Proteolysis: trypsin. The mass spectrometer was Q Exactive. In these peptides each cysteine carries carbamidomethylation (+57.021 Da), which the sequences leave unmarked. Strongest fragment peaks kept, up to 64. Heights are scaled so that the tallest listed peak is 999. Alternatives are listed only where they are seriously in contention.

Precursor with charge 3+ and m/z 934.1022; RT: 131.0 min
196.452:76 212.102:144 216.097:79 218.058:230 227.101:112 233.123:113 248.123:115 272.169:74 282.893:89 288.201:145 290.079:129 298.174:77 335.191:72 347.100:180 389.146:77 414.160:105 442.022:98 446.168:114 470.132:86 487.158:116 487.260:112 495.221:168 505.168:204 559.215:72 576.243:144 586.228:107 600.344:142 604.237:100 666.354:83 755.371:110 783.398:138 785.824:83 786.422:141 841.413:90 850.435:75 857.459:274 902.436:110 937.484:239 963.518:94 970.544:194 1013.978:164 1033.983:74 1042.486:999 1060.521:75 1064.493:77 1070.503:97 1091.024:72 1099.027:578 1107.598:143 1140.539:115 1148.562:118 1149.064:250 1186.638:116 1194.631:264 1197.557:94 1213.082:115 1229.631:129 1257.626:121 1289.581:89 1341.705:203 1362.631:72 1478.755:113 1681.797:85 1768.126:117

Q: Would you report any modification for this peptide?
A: None to report.

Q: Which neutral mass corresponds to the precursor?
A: 2799.285 Da, calculated as (m/z − 1.00728) × 3.

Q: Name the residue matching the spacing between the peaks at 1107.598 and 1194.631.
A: The gap equals 87.033 and corresponds to serine (S), which has a residue mass of 87.032.

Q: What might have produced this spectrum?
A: SAGCEVIGCSVDSHFSHLAWINTPR - 99%

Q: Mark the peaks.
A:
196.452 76 ?
212.102 144 ?
216.097 79 b3
218.058 230 internal GC
227.101 112 ?
233.123 113 ?
248.123 115 ?
272.169 74 y2
282.893 89 ?
288.201 145 ?
290.079 129 internal CE
298.174 77 ?
335.191 72 ?
347.100 180 internal GCE
389.146 77 internal CEV
414.160 105 ?
442.022 98 ?
446.168 114 internal GCEV
470.132 86 ?
487.158 116 b5-H2O
487.260 112 y4
495.221 168 ?
505.168 204 b5
559.215 72 ?
576.243 144 a6
586.228 107 b6-H2O
600.344 142 y5
604.237 100 b6
666.354 83 ?
755.371 110 ?
783.398 138 y13 2+
785.824 83 ?
786.422 141 y6
841.413 90 ?
850.435 75 ?
857.459 274 y7
902.436 110 ?
937.484 239 ?
963.518 94 ?
970.544 194 y8
1013.978 164 y17 2+
1033.983 74 ?
1042.486 999 y18 2+
1060.521 75 ?
1064.493 77 ?
1070.503 97 ?
1091.024 72 ?
1099.027 578 y19 2+
1107.598 143 y9
1140.539 115 ?
1148.562 118 y20 2+
1149.064 250 y20 2+ isotope
1186.638 116 ?
1194.631 264 y10
1197.557 94 ?
1213.082 115 y21 2+
1229.631 129 ?
1257.626 121 ?
1289.581 89 ?
1341.705 203 y11
1362.631 72 ?
1478.755 113 y12
1681.797 85 ?
1768.126 117 ?

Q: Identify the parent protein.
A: Peroxiredoxin-1 (prdx2, A0A671XQC7), residues 67 to 91.